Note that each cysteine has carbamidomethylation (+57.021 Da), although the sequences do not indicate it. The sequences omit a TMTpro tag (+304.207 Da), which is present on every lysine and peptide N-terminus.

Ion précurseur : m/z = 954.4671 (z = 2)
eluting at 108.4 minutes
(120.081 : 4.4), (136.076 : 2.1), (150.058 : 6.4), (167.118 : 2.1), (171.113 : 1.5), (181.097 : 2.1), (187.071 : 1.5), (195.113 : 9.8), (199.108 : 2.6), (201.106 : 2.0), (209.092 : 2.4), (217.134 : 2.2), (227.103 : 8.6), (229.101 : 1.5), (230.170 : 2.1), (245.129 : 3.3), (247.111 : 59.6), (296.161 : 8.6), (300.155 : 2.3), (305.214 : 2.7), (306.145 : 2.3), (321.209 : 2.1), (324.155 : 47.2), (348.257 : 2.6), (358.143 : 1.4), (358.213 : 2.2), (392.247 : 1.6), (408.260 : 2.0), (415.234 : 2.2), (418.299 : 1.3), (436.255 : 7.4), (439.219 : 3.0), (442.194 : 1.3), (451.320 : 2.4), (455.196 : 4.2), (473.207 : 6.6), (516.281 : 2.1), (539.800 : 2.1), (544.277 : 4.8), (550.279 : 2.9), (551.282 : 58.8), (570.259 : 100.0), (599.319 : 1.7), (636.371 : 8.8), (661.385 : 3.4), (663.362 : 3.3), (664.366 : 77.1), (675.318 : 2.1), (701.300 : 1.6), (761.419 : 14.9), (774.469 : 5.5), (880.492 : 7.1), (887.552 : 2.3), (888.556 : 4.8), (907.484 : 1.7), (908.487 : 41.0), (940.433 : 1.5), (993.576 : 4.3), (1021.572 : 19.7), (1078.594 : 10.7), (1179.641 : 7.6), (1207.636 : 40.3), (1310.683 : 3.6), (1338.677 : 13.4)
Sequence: MDIPFLGEMPPEPM (prob. 99%)
Modified residues: only the fixed ones
Precursor error: -0.4 ppm
Intensity explained: 91%
Backbone bonds with an ion: 12 of 13
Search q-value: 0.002
Precursor neutral mass: 1906.920 Da
Cleavage: one end was not made by the enzyme
Peak labels: 120.081 = immonium F, 150.058 = y(1)+, 167.118 = int PP-CO, 171.113 = int LG, 187.071 = int GE, 195.113 = int PP, 199.108 = int PE-CO, 209.092 = int PE-H2O, 217.134 = int PF-CO, 227.103 = int PE, 229.101 = y(2)-H2O+, 245.129 = int PF, 247.111 = y(2)+, 300.155 = int LGE, 305.214 = tag ion, 306.145 = int PPE-H2O, 324.155 = int PPE, 358.143 = y(3)-H2O+, 358.213 = int IPF, 408.260 = a(1)+, 415.234 = int PFLG, 436.255 = b(1)+, 455.196 = y(4)-H2O+, 473.207 = y(4)+, 544.277 = int PFLGE, 551.282 = b(2)+, 570.259 = y(5)+, 636.371 = a(3)+, 664.366 = b(3)+, 675.318 = int PFLGEM, 701.300 = y(6)+, 761.419 = b(4)+, 880.492 = a(5)+, 908.487 = b(5)+, 993.576 = a(6)+, 1021.572 = b(6)+, 1078.594 = b(7)+, 1179.641 = a(8)+, 1207.636 = b(8)+, 1310.683 = a(9)+, 1338.677 = b(9)+

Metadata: This one is from Rattus norvegicus. Digest: trypsin. Recorded on Q Exactive HF.